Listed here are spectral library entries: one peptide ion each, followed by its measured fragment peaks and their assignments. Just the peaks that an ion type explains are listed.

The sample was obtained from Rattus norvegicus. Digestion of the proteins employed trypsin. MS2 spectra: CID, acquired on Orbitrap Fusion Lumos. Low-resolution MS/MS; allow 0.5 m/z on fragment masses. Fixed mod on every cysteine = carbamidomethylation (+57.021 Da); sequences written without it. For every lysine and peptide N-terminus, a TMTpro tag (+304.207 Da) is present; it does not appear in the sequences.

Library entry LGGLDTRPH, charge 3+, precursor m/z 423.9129
(156.08 84) <y1+>
(253.11 118) <y2+>
(255.75 891) <y4++>
(304.26 54) <y5-H2O++>
(313.25 272) <y5++>
(323.22 49) <b4++>
(369.69 140) <y6++>
(391.19 549) <y3-H2O+>
(398.34 57) <y7++>
(409.33 177) <y3+>
(410.34 63) <y3+ isotope>
(418.06 750) <precursor-H2O+++>
(475.28 151) <b2+>
(509.29 279) <b7++>
(510.21 476) <y4+>
(511.32 137) <y4+ isotope>
(532.30 1000) <b3+>
(533.30 159) <b3+ isotope>
(557.99 283) <b8++>
(607.34 48) <y5-H2O+>
(625.31 670) <y5+>
(626.31 176) <y5+ isotope>
(645.41 201) <b4+>
(760.41 405) <b5+>
(761.36 83) <b5+ isotope>
Confidence in the match: near certain, 99%

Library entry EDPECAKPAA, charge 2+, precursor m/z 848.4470
(434.27 84) <b1+>
(549.28 752) <b2+>
(550.21 62) <b2+ isotope>
(690.41 71) <y4+>
(719.92 1000) <b7++>
(761.44 30) <y5+>
(768.50 25) <b8++>
(775.33 64) <b4+>
(776.42 13) <b4+ isotope>
(804.02 158) <b9++>
(839.41 48) <precursor-H2O++>
(921.45 55) <y6+>
(935.39 30) <b5+>
(1006.47 56) <b6+>
(1147.59 641) <y8+>
(1148.60 160) <y8+ isotope>
(1262.60 65) <y9+>
(1438.75 23) <b7+>
(1535.84 69) <b8+>
(1536.79 42) <b8+ isotope>
Confidence in the match: near certain, 99%